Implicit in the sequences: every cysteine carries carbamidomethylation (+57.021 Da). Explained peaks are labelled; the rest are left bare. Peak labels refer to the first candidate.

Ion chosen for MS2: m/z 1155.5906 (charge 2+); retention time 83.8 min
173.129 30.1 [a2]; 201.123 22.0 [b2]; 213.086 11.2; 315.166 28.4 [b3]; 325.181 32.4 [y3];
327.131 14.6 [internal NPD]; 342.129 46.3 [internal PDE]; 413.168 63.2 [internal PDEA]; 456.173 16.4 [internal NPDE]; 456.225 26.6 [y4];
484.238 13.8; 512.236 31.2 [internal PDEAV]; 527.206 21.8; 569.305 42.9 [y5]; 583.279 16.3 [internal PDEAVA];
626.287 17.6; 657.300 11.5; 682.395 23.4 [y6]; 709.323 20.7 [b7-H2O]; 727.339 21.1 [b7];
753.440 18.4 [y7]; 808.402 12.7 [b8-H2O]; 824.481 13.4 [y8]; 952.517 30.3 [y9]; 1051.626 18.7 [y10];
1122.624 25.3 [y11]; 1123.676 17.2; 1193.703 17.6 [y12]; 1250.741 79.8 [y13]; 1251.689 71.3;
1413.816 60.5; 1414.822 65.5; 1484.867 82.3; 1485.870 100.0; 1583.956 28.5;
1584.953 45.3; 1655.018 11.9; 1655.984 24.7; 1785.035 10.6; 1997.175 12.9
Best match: SINPDEAVAYGAAVQAAILMGDK[Label:13C(6)]
Reliability: 99%
Precursor mass error: -0.1 ppm
Matched intensity: 52%
Backbone bonds with an ion: 14 of 22

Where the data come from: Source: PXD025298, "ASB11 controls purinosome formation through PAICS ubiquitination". The sample under study is from Homo sapiens. Recorded for this sample: material: kidney cells; treatment: proteasome inhibitor MG132; dose: 1 mM; time: 16 hours; medium: SILAC DMEM with 10% dialyzed fetal bovine serum; extract: K-ε-GG ubiquitin remnant peptide enrichment; method: SILAC (heavy Arg10/Lys6 vs light), Orbitrap Elite; silac mix: ASB11 overexpression (heavy) vs empty vector (light). Proteins were subjected to digestion with trypsin. Fragmentation | HCD.